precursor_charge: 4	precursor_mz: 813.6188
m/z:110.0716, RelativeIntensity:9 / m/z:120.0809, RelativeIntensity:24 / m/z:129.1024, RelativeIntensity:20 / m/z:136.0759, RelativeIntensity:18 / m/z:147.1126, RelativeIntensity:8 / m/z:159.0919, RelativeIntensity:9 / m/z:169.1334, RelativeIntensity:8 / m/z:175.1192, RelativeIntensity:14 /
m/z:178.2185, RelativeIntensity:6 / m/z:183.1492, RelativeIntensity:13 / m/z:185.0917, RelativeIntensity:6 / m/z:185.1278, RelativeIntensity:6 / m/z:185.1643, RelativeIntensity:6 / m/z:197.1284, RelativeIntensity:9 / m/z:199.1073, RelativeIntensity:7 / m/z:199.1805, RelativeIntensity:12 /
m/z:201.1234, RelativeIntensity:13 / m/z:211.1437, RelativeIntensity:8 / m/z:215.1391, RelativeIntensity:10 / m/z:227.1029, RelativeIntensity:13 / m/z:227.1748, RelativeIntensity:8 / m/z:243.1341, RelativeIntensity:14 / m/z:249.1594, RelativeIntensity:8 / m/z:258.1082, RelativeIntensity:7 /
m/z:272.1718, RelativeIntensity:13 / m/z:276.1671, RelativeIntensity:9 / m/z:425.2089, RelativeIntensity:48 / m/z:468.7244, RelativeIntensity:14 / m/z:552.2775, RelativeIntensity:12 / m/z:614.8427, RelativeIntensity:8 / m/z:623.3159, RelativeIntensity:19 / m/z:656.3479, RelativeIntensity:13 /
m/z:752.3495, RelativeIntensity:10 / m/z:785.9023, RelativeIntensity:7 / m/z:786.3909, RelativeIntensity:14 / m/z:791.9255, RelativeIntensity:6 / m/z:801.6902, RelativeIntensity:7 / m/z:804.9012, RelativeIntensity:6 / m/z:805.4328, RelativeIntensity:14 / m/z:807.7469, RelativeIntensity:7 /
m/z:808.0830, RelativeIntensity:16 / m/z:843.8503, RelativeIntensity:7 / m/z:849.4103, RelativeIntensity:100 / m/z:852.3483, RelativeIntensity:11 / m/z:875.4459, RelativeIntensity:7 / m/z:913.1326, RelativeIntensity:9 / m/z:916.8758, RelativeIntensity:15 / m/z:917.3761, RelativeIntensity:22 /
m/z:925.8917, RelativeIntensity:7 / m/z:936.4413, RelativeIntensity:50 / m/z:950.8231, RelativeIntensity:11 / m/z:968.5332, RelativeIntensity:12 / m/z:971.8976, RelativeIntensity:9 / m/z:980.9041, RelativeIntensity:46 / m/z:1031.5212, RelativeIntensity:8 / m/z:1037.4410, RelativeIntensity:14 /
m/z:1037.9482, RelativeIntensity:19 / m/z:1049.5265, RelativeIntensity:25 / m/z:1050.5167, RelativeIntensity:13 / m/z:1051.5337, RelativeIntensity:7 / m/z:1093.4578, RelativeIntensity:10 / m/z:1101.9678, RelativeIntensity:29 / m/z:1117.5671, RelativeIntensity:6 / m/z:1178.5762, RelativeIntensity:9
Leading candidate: EDEDKSFDMPHSWVEQIEISPEAFETR
Certainty: fairly high, 90%
Alternatives: none
Monoisotopic mass: 3250.4401 Da | Precursor mass error: +1.8 ppm | Explained intensity: 65% | Backbone bonds with an ion: 11 of 26 | Order not shown by the fragments: E1-V14, P21-E22, F24-E25
Assignments:
H immonium	110.0716
F immonium	120.0809
W immonium	159.0919
y1	175.1192
internal SP	185.0917
internal PE-CO	199.1073
internal IS	201.1234
internal IE-CO	215.1391
internal PE	227.1029
internal IE	243.1341
internal EQ	258.1082
y2	276.1671
y7++	425.2089
y8++	468.7244
y4	552.2775
y5	623.3159
b20+++	801.6902
y7	849.4103
b14++	852.3483
b15++	916.8758
b15++ iso1	917.3761
y8	936.4413
b16-H2O++	971.8976
b16++	980.9041
y9-H2O	1031.5212
b17++	1037.4410
b17++ iso1	1037.9482
y9	1049.5265
b18-NH3++	1093.4578
b18++	1101.9678
y10	1178.5762

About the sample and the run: Experimental condition: run type: standard. Fragmented by HCD. No biological sample was used; the peptides were synthesised.